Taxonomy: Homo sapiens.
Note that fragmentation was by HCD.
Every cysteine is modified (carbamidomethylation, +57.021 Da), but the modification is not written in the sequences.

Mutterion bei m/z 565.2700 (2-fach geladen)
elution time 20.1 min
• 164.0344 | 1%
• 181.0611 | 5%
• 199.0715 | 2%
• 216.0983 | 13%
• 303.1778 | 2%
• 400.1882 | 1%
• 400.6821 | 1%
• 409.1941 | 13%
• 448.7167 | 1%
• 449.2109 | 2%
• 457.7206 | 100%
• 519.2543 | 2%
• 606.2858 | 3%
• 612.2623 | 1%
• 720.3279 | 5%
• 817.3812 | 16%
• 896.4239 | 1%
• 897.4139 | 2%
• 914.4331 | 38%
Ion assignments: 303.1778 -> y3+ | 519.2543 -> y5+ | 606.2858 -> y6+ | 720.3279 -> y7+ | 817.3812 -> y8+ | 409.1941 -> y8++ | 914.4331 -> y9+ | 457.7206 -> y9++ | 216.0983 -> b2+ | 400.1882 -> y8-H2O++ | 400.6821 -> y8-NH3++ | 896.4239 -> y9-H2O+ | 897.4139 -> y9-NH3+ | 448.7167 -> y9-H2O++ | 449.2109 -> y9-NH3++ | 199.0715 -> b2-NH3+ | 612.2623 -> internal PPNSSE
Ranked matches:
* SQPPNSSEAGR, probability 99%
PTMs: none; Chemical formula: C44H72N16O19; Theoretical neutral mass: 1128.5160 Da; Mass error: +8.4 ppm; Backbone bonds with an ion: 6 of 10; Source protein: Ena/VASP-like protein (EVL, Q9UI08); Taxon: Homo sapiens; Neutral mass: 1128.525 Da; Stretches of unproven order: S1-Q2, S7-E8, A9-R11